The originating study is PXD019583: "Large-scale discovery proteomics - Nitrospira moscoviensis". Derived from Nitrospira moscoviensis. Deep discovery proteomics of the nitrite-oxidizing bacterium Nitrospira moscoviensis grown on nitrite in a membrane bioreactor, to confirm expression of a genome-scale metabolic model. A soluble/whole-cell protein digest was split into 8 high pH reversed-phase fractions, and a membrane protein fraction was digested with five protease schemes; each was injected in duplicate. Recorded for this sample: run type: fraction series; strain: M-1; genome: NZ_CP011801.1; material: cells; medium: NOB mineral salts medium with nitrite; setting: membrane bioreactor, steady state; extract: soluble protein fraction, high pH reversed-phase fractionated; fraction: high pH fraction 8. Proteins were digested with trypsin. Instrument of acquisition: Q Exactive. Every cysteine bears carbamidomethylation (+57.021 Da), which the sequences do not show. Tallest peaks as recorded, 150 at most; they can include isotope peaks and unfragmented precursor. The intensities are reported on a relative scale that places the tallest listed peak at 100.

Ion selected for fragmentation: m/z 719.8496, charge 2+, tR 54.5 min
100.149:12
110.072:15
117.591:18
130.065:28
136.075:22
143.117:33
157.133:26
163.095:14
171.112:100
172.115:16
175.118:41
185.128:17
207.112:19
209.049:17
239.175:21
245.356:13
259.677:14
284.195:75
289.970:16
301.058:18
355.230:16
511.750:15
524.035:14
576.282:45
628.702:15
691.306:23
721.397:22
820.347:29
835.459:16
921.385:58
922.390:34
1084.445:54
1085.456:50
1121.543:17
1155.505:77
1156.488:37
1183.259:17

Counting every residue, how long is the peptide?
12 amino acid residues.

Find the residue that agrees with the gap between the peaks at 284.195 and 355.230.
Here the gap is 71.035, a match for alanine (A) with its residue mass of 71.037.

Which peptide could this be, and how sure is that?
VALAYTEDSQWR
Estimated probability: 99%

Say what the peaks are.
immonium Y (136.075) | a2 (143.117) | AL-CO internal (157.133) | b2 (171.112) | b2 iso1 (172.115) | y1 (175.118) | AL internal (185.128) | b3 (284.195) | b4 (355.230) | y4 (576.282) | y5 (691.306) | y6 (820.347) | y7 (921.385) | y7 iso1 (922.390) | y8 (1084.445) | y8 iso1 (1085.456) | y9 (1155.505)

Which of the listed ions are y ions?
y1, y4, y5, y6, y7, y8 and y9.